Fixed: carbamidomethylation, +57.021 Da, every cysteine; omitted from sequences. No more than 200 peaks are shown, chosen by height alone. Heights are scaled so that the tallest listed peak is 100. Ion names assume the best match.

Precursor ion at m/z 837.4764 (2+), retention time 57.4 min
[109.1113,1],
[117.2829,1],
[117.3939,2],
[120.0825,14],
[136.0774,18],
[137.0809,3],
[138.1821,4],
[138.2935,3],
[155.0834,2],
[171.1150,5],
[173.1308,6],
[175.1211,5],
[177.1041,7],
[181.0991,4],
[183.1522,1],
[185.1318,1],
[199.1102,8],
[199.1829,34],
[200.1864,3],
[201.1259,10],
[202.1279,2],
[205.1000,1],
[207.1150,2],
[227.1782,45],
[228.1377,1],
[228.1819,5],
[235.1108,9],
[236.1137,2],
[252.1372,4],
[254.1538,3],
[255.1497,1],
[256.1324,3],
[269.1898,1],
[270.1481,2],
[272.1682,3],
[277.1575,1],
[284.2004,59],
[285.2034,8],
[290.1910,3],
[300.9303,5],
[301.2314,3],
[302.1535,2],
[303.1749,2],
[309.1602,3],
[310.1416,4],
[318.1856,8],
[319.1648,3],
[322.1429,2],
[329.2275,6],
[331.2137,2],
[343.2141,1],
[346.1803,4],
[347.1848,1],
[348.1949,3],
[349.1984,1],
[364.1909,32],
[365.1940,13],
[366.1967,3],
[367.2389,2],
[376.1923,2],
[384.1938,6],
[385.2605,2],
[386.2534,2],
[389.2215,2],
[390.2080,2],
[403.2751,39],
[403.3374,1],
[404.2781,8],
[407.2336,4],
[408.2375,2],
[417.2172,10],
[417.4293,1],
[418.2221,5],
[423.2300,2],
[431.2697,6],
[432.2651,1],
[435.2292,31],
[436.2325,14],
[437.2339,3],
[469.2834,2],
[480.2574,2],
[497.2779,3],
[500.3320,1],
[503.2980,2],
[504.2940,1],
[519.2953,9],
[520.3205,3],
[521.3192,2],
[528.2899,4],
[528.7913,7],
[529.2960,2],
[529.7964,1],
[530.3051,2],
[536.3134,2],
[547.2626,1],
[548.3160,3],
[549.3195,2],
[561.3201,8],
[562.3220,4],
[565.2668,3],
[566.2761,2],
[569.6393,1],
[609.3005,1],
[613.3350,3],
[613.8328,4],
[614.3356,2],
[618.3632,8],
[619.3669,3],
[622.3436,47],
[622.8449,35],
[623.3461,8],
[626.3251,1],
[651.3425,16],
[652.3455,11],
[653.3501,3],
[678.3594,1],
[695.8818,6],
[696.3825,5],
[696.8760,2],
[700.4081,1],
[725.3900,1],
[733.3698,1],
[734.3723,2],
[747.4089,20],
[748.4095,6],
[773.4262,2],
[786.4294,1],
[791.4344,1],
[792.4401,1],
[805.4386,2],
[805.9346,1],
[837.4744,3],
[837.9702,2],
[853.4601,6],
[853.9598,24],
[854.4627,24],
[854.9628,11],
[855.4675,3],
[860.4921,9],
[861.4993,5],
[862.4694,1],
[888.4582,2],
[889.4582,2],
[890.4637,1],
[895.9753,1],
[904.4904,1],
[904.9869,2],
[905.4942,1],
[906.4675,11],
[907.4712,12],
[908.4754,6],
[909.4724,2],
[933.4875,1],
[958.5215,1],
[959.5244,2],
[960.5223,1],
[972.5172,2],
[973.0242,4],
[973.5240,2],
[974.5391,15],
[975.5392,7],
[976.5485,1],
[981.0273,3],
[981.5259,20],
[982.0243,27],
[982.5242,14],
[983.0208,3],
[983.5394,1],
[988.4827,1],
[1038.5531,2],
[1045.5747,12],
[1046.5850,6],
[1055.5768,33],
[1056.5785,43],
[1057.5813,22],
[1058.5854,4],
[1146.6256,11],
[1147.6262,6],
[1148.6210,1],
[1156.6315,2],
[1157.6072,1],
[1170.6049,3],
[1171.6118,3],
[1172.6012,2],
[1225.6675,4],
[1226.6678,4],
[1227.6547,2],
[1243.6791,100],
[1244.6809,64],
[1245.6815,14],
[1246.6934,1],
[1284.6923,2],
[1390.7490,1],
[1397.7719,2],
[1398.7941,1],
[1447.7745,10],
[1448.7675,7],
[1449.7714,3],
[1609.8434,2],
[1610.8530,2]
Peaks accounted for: 120.0825: immonium F, 171.1150: int. LG, 173.1308: int. VT-CO, 175.1211: y1+, 177.1041: int. GF-CO, 181.0991: int. PT-H2O, 199.1102: int. PT, 199.1829: a2+, 200.1864: a2+ isotope, 201.1259: int. VT, 202.1279: int. VT isotope, 205.1000: int. GF, 227.1782: b2+, 228.1377: int. NI, 228.1819: b2+ isotope, 252.1372: int. PTA-H2O, 270.1481: int. PTA, 284.2004: b3+, 285.2034: b3+ isotope, 302.1535: int. GFP, 318.1856: int. LGF, 331.2137: y3+, 346.1803: int. FPT, 347.1848: int. FPT isotope, 384.1938: int. PTAN, 403.2751: a4+, 404.2781: a4+ isotope, 417.2172: int. FPTA, 418.2221: int. FPTA isotope, 431.2697: b4+, 497.2779: int. PTANI, 519.2953: y5+, 613.3350: y12-H2O++, 613.8328: y12-NH3++, 614.3356: y12-NH3++ isotope, 618.3632: y6+, 619.3669: y6+ isotope, 622.3436: y12++, 622.8449: y12++ isotope, 623.3461: y12++ 2nd isotope, 626.3251: int. PTANIE, 695.8818: y13++, 696.3825: y13++ isotope, 700.4081: b7+, 747.4089: y7+, 748.4095: y7+ isotope, 837.4744: p++, 837.9702: p++ isotope, 860.4921: y8+, 861.4993: y8+ isotope, 974.5391: y9+, 975.5392: y9+ isotope, 976.5485: y9+ 2nd isotope, 1045.5747: y10+, 1046.5850: y10+ isotope, 1056.5785: b10+, 1057.5813: b10+ isotope, 1058.5854: b10+ 2nd isotope, 1146.6256: y11+, 1147.6262: y11+ isotope, 1148.6210: y11+ 2nd isotope, 1225.6675: y12-H2O+, 1226.6678: y12-H2O+ isotope, 1243.6791: y12+, 1244.6809: y12+ isotope, 1245.6815: y12+ 2nd isotope, 1246.6934: y12+ 3rd isotope, 1390.7490: y13+, 1447.7745: y14+, 1448.7675: y14+ isotope, 1449.7714: y14+ 2nd isotope
Interpretation: LLGFPTANIEVTSGVR
Match confidence: 0.99
PTMs: none
Molecular formula: C75H124N20O23
Monoisotopic mass: 1672.9148 Da
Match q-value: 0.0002
Protein: Riboflavin biosynthesis protein (ribF, A0AAW9JS48)
Location: 206-221
Measured neutral mass: 1672.938 Da

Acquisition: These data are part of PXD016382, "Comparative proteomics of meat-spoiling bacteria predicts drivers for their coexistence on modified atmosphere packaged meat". Sample conditions: material: bacterial cells; medium: meat simulation medium; time: exponential growth phase. The peptides result from digestion with trypsin. MS instrument: Q Exactive HF-X | fragmentation: HCD.